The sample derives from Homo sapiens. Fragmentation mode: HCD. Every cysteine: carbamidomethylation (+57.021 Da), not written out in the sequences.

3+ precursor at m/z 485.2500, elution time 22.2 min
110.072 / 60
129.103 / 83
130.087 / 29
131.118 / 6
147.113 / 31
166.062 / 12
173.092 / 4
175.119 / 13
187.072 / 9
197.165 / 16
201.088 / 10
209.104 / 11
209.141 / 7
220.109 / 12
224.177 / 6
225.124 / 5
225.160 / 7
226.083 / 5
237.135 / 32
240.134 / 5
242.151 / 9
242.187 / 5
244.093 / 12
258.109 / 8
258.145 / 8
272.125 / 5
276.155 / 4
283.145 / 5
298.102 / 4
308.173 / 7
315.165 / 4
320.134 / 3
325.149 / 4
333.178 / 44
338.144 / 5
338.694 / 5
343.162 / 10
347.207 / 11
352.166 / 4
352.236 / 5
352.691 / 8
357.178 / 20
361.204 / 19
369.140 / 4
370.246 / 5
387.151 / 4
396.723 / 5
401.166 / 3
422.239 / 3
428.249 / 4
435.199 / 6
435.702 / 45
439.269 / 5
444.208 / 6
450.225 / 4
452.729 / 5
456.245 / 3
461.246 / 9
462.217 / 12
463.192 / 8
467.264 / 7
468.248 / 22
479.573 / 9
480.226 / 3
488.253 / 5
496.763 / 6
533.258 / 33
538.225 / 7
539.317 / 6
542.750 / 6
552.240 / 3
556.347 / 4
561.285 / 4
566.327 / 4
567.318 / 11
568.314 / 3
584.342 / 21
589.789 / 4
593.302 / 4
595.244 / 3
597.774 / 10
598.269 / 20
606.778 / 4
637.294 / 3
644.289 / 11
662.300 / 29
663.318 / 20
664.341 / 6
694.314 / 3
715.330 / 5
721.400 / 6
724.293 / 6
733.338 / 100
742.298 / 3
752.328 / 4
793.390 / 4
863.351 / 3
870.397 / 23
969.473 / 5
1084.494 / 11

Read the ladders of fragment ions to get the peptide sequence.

Neutral mass 1452.728 Da (precursor m/z 485.2500, 3+).

The y ions, taken from the C-terminus, build up from water plus a proton (19.018):
y1 147.113: +128.095 = K
y2 276.155: +129.042 = E
y3 333.178: +57.023 = G
y4 462.217: +129.039 = E
y5 533.258: +71.041 = A
y6 662.300: +129.042 = E
y7 733.338: +71.038 = A
y8 870.397: +137.059 = H
y9 969.473: +99.076 = V
y10 1084.494: +115.021 = D
Taking the last y ion from MH+ leaves 369.24 = an open gap

Stepping through the b ions from the N-terminus, beginning from a proton (1.007):
b2 242.187: +241.180 = a gap that could be K + L/I
b3 370.246: +128.059 = Q
b5 584.342: +214.096 = a gap that could be D + V
b6 721.400: +137.058 = H

These singly charged ions give only part of the sequence: [241.180]QDVHAEAEGEK.

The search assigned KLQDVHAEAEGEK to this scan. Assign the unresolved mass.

241.180 = KL (calculated 241.179)
Whole peptide: calculated 1452.721 Da, measured 1452.728.

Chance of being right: 99%
Peak identities: imm. H = 110.07, y1-H2O = 129.10, y1-NH3 = 130.09, y1 = 147.11, internal AE-CO = 173.09, internal EG = 187.07, internal AE = 201.09, internal HA = 209.10, internal VH-CO = 209.14, b2-H2O = 224.18, b2-NH3 = 225.16, internal VH = 237.14, internal LQ = 242.15, b2 = 242.19, internal QD = 244.09, internal AEG = 258.11, y2-H2O = 258.15, internal AEA = 272.13, y2 = 276.16, internal VHA = 308.17, y3-H2O = 315.17, internal HAE-H2O = 320.13, y3 = 333.18, internal HAE = 338.14, internal QDV = 343.16, b3-H2O = 352.24, b6-NH3 2+ = 352.69, internal LQD = 357.18, b6 2+ = 361.20, b3 = 370.25, internal EAEG = 387.15, b7 2+ = 396.72, internal AEAE = 401.17, y8 2+ = 435.70, y4-H2O = 444.21, b8-NH3 2+ = 452.73, internal LQDV = 456.25, b8 2+ = 461.25, y4 = 462.22, b4-H2O = 467.26, b4-NH3 = 468.25, precursor-NH3 3+ = 479.57, b9-NH3 2+ = 488.25, b9 2+ = 496.76, y5 = 533.26, y10 2+ = 542.75, a5 = 556.35, b10 2+ = 561.29, b5-H2O = 566.33, b5-NH3 = 567.32, b5 = 584.34, b11 2+ = 589.79, y11-H2O 2+ = 597.77, y11-NH3 2+ = 598.27, y11 2+ = 606.78, y6-H2O = 644.29, y6 = 662.30, y12 2+ = 663.32, y7-H2O = 715.33, b6 = 721.40, y7 = 733.34, y8 = 870.40, y9 = 969.47, y10 = 1084.49